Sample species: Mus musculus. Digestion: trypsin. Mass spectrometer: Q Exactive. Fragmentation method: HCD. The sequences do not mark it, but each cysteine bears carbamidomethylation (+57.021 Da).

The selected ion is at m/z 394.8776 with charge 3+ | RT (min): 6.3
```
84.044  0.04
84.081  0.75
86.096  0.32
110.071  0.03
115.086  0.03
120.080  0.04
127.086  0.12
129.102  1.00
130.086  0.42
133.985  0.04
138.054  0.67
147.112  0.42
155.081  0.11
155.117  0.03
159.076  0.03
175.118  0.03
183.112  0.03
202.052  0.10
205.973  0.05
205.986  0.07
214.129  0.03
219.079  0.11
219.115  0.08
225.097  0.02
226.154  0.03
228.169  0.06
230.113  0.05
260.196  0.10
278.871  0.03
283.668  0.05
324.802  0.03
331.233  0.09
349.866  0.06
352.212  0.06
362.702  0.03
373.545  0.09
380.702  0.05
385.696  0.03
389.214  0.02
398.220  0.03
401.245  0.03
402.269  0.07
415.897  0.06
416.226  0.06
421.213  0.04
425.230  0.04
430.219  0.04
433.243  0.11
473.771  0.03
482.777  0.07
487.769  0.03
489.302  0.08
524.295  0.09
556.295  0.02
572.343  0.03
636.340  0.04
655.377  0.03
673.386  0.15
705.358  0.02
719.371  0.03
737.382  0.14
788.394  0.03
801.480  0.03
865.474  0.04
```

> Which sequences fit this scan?
AM[Oxidation]VKTM[Oxidation]SAALK
How sure: confident

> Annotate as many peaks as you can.
147.112  y1
260.196  y2
331.233  y3
402.269  y4
489.302  y5
636.340  y6
737.382  y7
865.474  y8
433.243  y8++
482.777  y9++
556.295  y10++
219.079  b2
129.102  y1-H2O
130.086  y1-NH3
673.386  y7-CH4SO
719.371  y7-H2O
801.480  y8-CH4SO
401.245  y8-CH4SO++
473.771  y9-H2O++
524.295  y10-CH4SO++
155.081  b2-CH4SO
788.394  b8-CH4SO
373.545  prec-CH4SO+++
230.113  int. SAA
84.081  immonium K-NH3
86.096  immonium L/I

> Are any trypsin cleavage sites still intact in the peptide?
1: after K4.